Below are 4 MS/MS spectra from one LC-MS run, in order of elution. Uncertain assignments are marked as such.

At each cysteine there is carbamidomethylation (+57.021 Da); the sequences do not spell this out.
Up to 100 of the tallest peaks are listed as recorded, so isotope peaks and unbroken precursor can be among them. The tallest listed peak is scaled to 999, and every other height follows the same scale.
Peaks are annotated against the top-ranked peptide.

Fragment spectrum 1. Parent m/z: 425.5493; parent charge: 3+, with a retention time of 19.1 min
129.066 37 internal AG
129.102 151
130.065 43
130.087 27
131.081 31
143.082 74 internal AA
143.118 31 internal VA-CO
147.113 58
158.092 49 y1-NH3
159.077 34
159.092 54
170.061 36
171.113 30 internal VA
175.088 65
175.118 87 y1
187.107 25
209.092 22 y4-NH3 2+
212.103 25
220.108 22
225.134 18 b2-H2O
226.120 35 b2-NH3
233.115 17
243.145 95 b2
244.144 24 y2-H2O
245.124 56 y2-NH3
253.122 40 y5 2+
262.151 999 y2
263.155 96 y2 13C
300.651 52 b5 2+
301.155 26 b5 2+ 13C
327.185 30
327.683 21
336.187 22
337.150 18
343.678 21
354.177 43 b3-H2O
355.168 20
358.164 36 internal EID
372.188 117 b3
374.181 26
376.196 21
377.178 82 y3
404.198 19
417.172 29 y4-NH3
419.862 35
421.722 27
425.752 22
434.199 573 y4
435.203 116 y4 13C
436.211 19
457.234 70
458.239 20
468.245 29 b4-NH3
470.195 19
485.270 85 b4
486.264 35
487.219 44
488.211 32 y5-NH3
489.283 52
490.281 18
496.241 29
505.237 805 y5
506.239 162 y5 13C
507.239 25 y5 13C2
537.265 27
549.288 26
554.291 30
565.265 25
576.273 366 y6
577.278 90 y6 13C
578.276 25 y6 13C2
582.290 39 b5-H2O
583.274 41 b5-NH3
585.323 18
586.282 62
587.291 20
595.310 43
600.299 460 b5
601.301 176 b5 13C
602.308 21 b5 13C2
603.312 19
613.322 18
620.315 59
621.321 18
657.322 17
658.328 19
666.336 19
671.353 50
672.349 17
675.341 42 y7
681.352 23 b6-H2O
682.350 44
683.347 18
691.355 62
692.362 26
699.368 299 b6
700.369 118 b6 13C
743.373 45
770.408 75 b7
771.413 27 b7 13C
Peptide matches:
1. NKEIDVAAGDSR (confidence 0.75)
2. other (confidence 0.25)

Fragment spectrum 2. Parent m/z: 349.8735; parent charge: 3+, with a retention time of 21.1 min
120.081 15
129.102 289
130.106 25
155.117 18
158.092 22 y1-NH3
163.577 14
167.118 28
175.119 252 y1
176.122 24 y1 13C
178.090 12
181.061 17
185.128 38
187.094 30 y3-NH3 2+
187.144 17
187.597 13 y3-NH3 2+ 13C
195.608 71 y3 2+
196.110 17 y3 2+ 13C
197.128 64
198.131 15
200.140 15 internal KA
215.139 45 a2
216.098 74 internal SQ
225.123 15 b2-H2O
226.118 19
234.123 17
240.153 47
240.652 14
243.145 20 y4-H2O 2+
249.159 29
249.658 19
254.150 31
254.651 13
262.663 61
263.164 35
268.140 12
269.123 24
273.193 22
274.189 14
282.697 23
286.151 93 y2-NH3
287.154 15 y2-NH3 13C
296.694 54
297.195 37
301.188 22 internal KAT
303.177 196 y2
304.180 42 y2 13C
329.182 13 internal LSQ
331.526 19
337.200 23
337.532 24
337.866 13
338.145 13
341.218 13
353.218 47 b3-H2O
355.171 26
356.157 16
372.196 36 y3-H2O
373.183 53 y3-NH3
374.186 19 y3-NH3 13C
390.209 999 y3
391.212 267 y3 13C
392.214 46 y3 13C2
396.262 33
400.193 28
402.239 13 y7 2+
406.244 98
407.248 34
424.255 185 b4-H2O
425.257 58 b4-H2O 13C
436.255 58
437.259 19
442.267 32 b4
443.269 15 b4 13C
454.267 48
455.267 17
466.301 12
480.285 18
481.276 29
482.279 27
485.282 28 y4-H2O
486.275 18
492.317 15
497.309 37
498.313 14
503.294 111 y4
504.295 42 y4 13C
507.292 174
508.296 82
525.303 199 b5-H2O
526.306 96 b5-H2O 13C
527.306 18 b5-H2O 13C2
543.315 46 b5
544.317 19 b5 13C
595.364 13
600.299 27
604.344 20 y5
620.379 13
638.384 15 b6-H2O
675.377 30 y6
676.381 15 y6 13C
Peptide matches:
1. ELKATLSQR selected as M+2 (confidence 0.99)
Calculated mass: 1044.5928 Da | Intensity explained: 63%

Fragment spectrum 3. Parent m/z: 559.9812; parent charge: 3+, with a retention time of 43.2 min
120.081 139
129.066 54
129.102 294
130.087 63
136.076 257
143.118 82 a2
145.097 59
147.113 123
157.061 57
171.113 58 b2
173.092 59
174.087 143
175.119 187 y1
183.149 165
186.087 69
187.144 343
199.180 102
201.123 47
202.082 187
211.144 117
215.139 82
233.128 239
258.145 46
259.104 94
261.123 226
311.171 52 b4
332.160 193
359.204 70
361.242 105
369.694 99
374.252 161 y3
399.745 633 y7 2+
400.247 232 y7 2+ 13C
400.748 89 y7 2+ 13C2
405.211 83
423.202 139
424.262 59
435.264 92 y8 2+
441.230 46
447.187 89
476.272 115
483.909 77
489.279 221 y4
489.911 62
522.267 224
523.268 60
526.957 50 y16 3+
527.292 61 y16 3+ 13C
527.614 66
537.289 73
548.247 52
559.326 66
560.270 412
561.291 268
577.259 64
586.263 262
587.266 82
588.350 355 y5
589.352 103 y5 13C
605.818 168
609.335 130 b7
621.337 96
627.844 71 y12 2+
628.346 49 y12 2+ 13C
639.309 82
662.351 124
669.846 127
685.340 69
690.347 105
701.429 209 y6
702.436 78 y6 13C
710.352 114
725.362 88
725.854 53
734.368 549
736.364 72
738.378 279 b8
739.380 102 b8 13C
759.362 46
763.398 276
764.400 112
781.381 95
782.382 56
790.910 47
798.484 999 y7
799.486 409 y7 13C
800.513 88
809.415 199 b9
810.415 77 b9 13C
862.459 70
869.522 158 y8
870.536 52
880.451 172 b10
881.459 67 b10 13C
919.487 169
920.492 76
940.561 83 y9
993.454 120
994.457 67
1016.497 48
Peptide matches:
1. VAT[-18.0106]GLGQEAAPLVDKAR (confidence 0.85)
2. other (confidence 0.15)
Calculated mass: 1676.9210 Da | Intensity explained: 39%

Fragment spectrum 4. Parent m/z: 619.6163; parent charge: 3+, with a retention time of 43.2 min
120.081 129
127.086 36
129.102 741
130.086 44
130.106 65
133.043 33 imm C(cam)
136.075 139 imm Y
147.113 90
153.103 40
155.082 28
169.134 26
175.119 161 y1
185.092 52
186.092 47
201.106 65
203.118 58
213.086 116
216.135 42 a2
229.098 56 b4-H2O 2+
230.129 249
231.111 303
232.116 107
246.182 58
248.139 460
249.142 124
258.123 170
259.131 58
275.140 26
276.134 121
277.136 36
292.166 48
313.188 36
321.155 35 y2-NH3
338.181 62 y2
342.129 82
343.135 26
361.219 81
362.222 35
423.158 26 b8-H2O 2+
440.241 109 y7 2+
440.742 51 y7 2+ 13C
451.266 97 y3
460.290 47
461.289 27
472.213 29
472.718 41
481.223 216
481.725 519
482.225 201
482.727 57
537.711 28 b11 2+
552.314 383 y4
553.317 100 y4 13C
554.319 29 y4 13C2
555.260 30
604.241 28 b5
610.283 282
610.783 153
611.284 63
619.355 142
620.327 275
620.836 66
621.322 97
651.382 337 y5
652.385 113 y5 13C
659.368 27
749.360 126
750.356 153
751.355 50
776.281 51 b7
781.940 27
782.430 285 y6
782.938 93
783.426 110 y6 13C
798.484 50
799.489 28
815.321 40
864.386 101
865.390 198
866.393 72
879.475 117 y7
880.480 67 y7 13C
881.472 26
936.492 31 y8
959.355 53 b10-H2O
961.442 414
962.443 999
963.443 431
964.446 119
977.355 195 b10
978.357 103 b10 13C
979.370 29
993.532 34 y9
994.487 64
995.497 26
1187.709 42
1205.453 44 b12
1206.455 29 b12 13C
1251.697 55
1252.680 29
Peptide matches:
1. KDACEGDSGGPMVTLYR selected as M+1 (confidence 0.99)
Calculated mass: 1854.8240 Da | Intensity explained: 25%

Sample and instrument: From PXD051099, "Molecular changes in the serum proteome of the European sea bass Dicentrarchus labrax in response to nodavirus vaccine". Sample source (organism): Dicentrarchus labrax. Sample conditions: material: blood serum. Peptides were generated by digestion with trypsin. These spectra were measured on Orbitrap Exploris 480.